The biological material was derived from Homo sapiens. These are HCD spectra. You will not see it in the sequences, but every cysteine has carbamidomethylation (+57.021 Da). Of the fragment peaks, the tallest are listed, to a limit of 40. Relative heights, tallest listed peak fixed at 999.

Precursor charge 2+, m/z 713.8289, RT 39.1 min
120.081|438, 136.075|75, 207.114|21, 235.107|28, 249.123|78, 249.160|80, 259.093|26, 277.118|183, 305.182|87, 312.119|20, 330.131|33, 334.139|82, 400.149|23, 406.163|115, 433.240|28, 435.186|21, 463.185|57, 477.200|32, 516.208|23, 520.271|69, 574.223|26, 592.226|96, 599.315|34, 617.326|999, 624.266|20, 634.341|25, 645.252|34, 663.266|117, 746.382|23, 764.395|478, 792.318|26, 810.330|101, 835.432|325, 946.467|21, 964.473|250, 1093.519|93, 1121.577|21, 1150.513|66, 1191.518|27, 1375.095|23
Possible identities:
* ADFEEAFPSQGTK: 99%
Modified residues: none
Formula: C63H91N15O23
Calculated mass: 1425.6412 Da
Precursor mass error: +1.4 ppm
Bond coverage: 8 of 12
From protein: Vacuolar protein sorting-associated protein 53 homolog (VPS53, Q5VIR6)
Residues: 217-229
Organism: Homo sapiens
Observed mass: 1425.643 Da
Residues whose order the peaks leave open: A1-F3, G11-K13
Assigned peaks:
120.081|438 [imm F], 136.075|75 [none], 207.114|21 [none], 235.107|28 [none], 249.123|78 [FE-CO internal], 249.160|80 [none], 259.093|26 [EE internal], 277.118|183 [FE internal], 305.182|87 [y3], 312.119|20 [EEA-H2O internal], 330.131|33 [EEA internal], 334.139|82 [b3], 400.149|23 [none], 406.163|115 [FEE internal], 433.240|28 [y4], 435.186|21 [a4], 463.185|57 [b4], 477.200|32 [FEEA internal], 516.208|23 [none], 520.271|69 [y5], 574.223|26 [none], 592.226|96 [b5], 599.315|34 [y6-H2O], 617.326|999 [y6], 624.266|20 [none], 634.341|25 [none], 645.252|34 [b6-H2O], 663.266|117 [b6], 746.382|23 [y7-H2O], 764.395|478 [y7], 792.318|26 [b7-H2O], 810.330|101 [b7], 835.432|325 [y8], 946.467|21 [y9-H2O], 964.473|250 [y9], 1093.519|93 [y10], 1121.577|21 [none], 1150.513|66 [none], 1191.518|27 [none], 1375.095|23 [none]